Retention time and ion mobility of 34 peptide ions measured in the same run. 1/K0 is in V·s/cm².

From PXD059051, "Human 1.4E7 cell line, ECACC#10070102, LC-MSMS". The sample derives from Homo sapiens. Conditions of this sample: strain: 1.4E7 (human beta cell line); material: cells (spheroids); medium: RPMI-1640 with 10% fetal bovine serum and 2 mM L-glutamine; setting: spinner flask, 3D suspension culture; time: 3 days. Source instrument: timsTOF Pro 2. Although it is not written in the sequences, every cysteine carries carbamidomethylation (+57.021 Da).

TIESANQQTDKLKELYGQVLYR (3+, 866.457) RT 32.7 min; 1/K0 = 1.044
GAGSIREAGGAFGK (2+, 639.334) RT 12.1 min; 1/K0 = 0.943
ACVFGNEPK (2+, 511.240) RT 13.7 min; 1/K0 = 0.841
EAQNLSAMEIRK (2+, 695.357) RT 15.4 min; 1/K0 = 0.977
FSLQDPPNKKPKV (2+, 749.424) RT 14.4 min; 1/K0 = 1.005
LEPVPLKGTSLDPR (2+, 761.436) RT 24.4 min; 1/K0 = 1.082
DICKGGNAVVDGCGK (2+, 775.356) RT 9.7 min; 1/K0 = 0.969
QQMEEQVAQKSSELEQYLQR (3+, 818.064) RT 32.7 min; 1/K0 = 1.025
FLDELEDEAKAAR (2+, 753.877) RT 27.9 min; 1/K0 = 1.039
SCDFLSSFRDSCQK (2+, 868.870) RT 27.6 min; 1/K0 = 1.094
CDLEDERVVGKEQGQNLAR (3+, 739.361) RT 14.5 min; 1/K0 = 0.903
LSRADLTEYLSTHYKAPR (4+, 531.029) RT 29.5 min; 1/K0 = 0.822
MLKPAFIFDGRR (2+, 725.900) RT 27.7 min; 1/K0 = 1.020
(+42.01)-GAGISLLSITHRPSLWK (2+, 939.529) RT 36.2 min; 1/K0 = 1.184
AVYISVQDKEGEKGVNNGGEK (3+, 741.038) RT 12.6 min; 1/K0 = 0.965
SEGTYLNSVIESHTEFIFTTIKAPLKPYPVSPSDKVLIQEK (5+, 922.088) RT 41.5 min; 1/K0 = 1.138
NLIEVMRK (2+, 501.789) RT 18.6 min; 1/K0 = 0.831
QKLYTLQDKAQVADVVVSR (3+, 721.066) RT 24.1 min; 1/K0 = 0.900
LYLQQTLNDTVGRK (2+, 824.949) RT 25.9 min; 1/K0 = 1.088
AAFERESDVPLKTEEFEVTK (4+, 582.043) RT 24.8 min; 1/K0 = 0.872
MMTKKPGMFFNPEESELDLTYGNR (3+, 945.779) RT 32.6 min; 1/K0 = 1.005
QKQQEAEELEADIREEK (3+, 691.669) RT 19.6 min; 1/K0 = 0.918
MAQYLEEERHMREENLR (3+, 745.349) RT 17.2 min; 1/K0 = 0.951
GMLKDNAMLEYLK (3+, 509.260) RT 32.4 min; 1/K0 = 0.799
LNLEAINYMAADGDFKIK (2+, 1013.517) RT 37.9 min; 1/K0 = 1.209
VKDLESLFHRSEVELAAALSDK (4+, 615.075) RT 40.6 min; 1/K0 = 0.824
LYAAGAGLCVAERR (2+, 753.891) RT 19.7 min; 1/K0 = 1.089
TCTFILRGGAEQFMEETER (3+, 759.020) RT 33.6 min; 1/K0 = 0.878
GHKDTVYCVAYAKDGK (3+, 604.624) RT 9.4 min; 1/K0 = 0.837
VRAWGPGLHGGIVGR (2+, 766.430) RT 19.7 min; 1/K0 = 1.030
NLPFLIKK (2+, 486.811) RT 27.1 min; 1/K0 = 0.813
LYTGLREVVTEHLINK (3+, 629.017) RT 31.0 min; 1/K0 = 0.871
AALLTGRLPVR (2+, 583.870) RT 24.2 min; 1/K0 = 0.928
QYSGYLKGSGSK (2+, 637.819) RT 9.2 min; 1/K0 = 0.911